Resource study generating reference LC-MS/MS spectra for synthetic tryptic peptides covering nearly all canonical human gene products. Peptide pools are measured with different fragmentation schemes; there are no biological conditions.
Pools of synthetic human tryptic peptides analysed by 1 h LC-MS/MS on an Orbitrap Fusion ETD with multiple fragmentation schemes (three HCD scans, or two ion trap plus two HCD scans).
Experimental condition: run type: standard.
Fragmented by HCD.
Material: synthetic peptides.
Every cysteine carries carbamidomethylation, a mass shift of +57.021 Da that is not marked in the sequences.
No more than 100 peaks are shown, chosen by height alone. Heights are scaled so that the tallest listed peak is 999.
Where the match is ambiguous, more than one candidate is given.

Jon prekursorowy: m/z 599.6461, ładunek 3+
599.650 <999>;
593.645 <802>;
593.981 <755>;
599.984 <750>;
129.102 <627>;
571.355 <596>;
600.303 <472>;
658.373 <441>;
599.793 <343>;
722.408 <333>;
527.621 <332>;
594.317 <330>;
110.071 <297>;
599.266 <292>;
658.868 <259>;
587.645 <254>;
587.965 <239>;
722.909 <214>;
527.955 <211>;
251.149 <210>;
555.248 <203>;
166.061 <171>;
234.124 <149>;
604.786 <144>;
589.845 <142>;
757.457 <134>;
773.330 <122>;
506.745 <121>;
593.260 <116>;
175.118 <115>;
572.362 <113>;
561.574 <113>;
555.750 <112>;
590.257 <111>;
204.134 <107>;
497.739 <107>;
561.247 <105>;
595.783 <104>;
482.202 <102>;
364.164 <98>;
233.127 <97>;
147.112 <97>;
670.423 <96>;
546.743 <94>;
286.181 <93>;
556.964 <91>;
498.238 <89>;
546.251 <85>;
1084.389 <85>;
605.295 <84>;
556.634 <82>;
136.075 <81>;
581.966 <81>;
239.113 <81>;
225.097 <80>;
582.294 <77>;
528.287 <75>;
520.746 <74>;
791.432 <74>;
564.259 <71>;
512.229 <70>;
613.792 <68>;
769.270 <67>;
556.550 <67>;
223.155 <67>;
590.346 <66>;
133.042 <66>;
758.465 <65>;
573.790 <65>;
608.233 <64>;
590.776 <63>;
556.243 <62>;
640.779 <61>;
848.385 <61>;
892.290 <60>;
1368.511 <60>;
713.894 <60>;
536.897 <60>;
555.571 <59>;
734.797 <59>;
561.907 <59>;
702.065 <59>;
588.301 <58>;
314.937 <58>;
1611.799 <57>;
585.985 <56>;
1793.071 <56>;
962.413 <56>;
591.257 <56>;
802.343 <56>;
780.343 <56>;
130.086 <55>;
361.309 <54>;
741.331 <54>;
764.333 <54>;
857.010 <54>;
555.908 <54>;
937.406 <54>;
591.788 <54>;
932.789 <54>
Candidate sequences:
* ESHQHRQHSVPVISR	very strong, 99%
Modified residues: none | Molecular formula: C75H121N29O23 | Residues the ladder does not order: R6-H8, P11-S14
Annotated peaks: 110.071 -> immonium H | 175.118 -> y_1 | 286.181 -> y_5(2+) | 482.202 -> b_4 | 512.229 -> b_8-NH3(2+) | 520.746 -> b_8(2+) | 527.621 -> y_13(3+) | 527.955 -> y_13(3+)+i | 528.287 -> y_13(3+)+2i | 555.248 -> b_9-H2O(2+) | 555.750 -> b_9-H2O(2+)+i | 556.634 -> y_14(3+) | 556.964 -> y_14(3+)+i | 564.259 -> b_9(2+) | 571.355 -> y_5 | 572.362 -> y_5+i | 589.845 -> y_10(2+) | 590.346 -> y_10(2+)+i | 593.645 -> prec-H2O(3+) | 593.981 -> prec-H2O(3+)+i | 594.317 -> prec-H2O(3+)+2i | 599.650 -> prec(3+) | 599.984 -> prec(3+)+i | 604.786 -> b_10-H2O(2+) | 613.792 -> b_10(2+) | 658.373 -> y_11(2+) | 670.423 -> y_6 | 713.894 -> y_12-NH3(2+) | 722.408 -> y_12(2+) | 722.909 -> y_12(2+)+i | 757.457 -> y_7 | 758.465 -> y_7+i